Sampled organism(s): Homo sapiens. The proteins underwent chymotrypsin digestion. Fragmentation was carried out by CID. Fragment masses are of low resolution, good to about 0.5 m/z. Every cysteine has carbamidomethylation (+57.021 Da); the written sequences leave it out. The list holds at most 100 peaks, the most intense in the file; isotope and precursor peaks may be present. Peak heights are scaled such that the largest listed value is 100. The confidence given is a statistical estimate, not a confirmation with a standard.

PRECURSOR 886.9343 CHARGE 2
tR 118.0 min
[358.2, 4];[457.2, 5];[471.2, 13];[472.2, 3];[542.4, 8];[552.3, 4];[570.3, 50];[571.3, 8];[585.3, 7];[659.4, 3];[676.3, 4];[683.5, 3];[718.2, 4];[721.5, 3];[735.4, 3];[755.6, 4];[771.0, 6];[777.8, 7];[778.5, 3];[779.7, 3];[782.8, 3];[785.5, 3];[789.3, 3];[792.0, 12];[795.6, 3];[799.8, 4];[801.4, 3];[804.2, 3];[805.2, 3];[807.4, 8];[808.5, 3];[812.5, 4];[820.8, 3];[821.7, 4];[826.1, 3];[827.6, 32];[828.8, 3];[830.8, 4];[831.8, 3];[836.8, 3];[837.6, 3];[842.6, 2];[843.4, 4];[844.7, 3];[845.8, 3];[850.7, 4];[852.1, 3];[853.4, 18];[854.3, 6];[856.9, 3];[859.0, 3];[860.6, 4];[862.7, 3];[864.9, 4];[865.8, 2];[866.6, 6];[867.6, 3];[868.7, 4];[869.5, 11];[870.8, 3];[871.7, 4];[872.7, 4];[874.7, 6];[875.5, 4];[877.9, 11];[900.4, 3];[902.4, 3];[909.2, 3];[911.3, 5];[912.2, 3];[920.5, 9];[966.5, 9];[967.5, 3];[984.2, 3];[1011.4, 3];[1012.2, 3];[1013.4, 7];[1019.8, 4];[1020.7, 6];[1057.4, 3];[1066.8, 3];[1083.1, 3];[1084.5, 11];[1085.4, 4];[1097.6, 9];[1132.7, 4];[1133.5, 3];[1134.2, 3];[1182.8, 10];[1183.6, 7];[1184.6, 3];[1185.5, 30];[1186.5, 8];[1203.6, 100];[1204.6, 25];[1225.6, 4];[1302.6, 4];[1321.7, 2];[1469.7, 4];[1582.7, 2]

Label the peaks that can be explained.
b4 471.2, b4 isotope 472.2, a5 542.4, b5-H2O 552.3, b5 570.3, b5 isotope 571.3, y6-NH3 659.4, y6 676.3, y7 807.4, y7 isotope 808.5, b8 853.4, b8 isotope 854.3, precursor-H2O++ 877.9, y8-H2O 902.4, y8 920.5, b9 966.5, b9 isotope 967.5, b10 1097.6, y11-H2O 1185.5, y11 1203.6, y11 isotope 1204.6, b11 1225.6, y12 1302.6, b13 1469.7, b14 1582.7

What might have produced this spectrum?
VIEEVPGELMQEDLAT [very strong, 99%]

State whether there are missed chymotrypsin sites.
2, on the C-terminal side of L9 and L14.

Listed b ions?
b4, b5, b8, b9, b10, b11, b13 and b14.

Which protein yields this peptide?
Gelsolin (GSN, P06396), residues 680 to 695 (other genes whose proteins hold it: 1).

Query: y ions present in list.
y6, y7, y8, y11 and y12.